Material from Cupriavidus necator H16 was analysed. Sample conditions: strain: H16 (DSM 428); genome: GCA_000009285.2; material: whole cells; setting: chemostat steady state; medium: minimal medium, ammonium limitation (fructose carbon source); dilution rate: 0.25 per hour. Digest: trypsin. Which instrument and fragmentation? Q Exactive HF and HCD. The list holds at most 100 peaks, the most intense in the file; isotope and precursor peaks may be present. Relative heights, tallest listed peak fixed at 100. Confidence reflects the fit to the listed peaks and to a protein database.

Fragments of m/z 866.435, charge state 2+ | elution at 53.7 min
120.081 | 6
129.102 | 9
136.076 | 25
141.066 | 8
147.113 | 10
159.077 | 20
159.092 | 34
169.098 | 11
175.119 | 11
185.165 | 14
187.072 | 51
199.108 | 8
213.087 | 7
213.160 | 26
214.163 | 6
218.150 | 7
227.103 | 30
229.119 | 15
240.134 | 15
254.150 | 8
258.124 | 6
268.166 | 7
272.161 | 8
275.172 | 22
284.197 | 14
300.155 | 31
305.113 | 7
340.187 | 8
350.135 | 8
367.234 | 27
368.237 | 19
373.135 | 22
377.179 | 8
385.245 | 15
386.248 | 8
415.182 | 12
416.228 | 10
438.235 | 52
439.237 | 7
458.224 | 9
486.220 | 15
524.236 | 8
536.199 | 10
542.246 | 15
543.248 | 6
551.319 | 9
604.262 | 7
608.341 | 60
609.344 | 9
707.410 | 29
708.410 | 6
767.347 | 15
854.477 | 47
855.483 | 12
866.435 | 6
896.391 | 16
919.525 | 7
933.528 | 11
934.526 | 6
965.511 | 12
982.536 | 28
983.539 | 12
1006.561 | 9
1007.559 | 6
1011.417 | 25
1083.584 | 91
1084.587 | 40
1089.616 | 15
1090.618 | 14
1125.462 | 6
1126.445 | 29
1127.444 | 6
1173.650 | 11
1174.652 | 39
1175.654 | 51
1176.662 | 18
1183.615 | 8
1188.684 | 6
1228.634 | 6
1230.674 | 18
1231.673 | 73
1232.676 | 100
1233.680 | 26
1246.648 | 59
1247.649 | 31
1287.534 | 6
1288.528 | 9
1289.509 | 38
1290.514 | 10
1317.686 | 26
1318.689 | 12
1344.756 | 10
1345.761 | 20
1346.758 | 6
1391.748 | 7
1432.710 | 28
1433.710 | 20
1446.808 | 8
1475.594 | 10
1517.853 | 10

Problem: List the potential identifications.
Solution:
#1 GEIDAYTQFVGIYGAK 0.99

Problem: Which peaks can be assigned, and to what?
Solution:
120.08 imm F
129.10 y1-H2O
136.08 imm Y
147.11 y1
159.08 a2
187.07 b2
218.15 y2
272.16 a3
275.17 y3
300.16 b3
350.14 internal DAY
377.18 internal TQF
415.18 b4
438.24 y4
439.24 y4 isotope
458.22 a5
486.22 b5
551.32 y5
608.34 y6
609.34 y6 isotope
707.41 y7
708.41 y7 isotope
854.48 y8
855.48 y8 isotope
866.44 prec++
965.51 y9-NH3
982.54 y9
983.54 y9 isotope
1083.58 y10
1084.59 y10 isotope
1228.63 y11-H2O
1246.65 y11
1247.65 y11 isotope
1317.69 y12
1318.69 y12 isotope
1432.71 y13
1433.71 y13 isotope

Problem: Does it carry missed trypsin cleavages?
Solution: It has none.

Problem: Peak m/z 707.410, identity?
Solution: The ion observed at m/z 707.410 is y7. It represents the last 7 residues (VGIYGAK), charge 1+.

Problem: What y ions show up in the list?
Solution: y1, y2, y3, y4, y5, y6, y7, y8, y9, y10, y11, y12 and y13.

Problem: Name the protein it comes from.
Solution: Aspartate--tRNA(Asp/Asn) ligase (aspS, Q0KEG8), residues 337 to 352.